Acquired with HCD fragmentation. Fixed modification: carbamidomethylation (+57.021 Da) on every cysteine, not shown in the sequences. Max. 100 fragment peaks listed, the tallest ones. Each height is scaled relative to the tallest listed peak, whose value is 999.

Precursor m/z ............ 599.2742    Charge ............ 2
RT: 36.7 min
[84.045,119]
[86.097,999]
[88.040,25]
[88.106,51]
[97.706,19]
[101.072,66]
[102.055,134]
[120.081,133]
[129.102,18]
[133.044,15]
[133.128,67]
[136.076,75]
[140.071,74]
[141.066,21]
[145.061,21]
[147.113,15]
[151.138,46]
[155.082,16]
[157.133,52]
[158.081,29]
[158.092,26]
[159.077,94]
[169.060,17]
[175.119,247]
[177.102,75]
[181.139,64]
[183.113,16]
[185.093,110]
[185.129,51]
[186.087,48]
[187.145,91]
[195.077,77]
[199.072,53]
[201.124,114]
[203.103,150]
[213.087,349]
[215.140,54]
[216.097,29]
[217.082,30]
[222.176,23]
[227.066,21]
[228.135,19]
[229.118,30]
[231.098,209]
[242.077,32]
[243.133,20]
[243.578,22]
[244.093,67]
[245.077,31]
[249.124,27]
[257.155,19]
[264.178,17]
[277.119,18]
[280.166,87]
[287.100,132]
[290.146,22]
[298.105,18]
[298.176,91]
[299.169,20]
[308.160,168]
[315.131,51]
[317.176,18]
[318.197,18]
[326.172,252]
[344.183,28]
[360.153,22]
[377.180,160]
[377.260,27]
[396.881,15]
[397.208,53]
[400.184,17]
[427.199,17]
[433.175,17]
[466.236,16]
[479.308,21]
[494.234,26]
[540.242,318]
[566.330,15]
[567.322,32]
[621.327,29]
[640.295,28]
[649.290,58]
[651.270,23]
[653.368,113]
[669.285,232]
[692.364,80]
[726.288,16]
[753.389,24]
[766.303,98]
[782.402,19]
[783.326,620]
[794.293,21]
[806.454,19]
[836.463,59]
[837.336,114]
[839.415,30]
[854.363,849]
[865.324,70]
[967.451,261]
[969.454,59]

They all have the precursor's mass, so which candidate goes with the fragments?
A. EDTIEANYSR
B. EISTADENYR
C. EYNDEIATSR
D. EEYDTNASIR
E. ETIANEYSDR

ETIANEYSDR, listed as E. Matched b and y ion counts: 2 for A, 2 for B, 1 for C, 1 for D and 10 for E.

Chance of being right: 99%
Peak assignments:
imm(L/I) 86.097
y7 854.363
y6 783.326
b2-H2O 213.087
y4 540.242
y8 967.451
b3-H2O 326.172
y1 175.119
y5 669.285
b2 231.098
y3 377.180
a2 203.103
a1 102.055
imm(E-H2O) 84.045
y7-NH3 837.336
y6-NH3 766.303
internal TI-CO 187.145
imm(Y) 136.076
internal NE 244.093
internal TI 215.140
b4-H2O 397.208
internal IA-CO 157.133
internal IA 185.129
internal ANE 315.131
internal AN 186.087
internal NE-CO 216.097
b6-H2O 640.295
b3 344.183
y1-NH3 158.092
imm(D) 88.040
y5-H2O 651.270
y3-NH3 360.153
y2 290.146